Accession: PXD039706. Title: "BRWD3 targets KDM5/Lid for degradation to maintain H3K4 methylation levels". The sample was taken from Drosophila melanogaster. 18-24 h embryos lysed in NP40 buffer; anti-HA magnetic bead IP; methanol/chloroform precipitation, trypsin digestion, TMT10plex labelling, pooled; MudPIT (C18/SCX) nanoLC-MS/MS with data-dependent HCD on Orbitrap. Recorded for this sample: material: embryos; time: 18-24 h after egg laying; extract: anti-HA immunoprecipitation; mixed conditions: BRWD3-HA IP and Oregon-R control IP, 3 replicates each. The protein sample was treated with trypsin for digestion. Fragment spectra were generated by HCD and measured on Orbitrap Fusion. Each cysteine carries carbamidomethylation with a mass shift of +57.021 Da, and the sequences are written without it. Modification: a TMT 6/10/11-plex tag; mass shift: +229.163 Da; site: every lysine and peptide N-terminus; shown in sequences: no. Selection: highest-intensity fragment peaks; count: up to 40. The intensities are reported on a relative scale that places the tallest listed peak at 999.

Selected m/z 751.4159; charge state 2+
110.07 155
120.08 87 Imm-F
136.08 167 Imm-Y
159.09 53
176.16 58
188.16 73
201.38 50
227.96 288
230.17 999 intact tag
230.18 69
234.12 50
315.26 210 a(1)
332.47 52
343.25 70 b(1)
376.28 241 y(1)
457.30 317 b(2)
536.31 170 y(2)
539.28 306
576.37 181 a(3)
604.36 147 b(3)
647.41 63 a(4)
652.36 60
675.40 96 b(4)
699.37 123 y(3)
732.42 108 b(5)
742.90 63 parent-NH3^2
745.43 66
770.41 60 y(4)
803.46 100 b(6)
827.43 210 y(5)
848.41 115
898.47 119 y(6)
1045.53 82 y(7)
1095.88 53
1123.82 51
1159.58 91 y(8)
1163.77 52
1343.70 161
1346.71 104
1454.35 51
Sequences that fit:
#1 INFAGAYCK [secure]
Mods: only the fixed ones
Elemental formula: C63[13C]8H110N14[15N]2O17S
Precursor error: +0.5 ppm
Precursor neutral mass: 1500.817 Da
Residues the ladder does not order: none